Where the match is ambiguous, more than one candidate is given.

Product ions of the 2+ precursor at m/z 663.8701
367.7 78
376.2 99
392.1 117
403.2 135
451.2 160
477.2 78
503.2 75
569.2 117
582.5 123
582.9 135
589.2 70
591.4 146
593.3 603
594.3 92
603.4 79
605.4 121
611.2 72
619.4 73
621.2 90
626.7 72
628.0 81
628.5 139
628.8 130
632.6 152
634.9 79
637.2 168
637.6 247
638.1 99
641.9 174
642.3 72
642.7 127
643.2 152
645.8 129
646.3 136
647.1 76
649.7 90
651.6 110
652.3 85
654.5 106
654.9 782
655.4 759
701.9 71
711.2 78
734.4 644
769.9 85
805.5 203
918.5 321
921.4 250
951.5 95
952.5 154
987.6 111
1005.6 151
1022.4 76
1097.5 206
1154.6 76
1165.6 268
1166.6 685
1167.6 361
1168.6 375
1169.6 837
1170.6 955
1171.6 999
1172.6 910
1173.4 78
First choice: [+304.2071]-TAQEALSFR
Estimated confidence: near certain, 99%
Runners-up: nothing close
Molecular formula: C52[13C]7H96N14[15N]2O18
Theoretical neutral mass: 1325.7264 Da
Precursor error: -0.6 ppm
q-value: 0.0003
Organism: Streptomyces formicae
Order taken from the database: F8-R9
Labelled peaks:
392.1: y3-NH3+
477.2: b2+
593.3: y5+
594.3: y5+ iso1
605.4: b3+
654.9: p-H2O++
734.4: b4+
805.5: b5+
918.5: b6+
921.4: y8+
987.6: b7-H2O+
1005.6: b7+

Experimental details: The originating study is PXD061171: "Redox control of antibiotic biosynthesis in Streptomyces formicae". Source species: Streptomyces formicae. Recorded for this sample: material: whole-cell biomass; medium: SFM agar; time: 5 days growth. Protease: trypsin. Note that the data were acquired on Orbitrap Eclipse with CID fragmentation. Fragment tolerance: 0.5 m/z.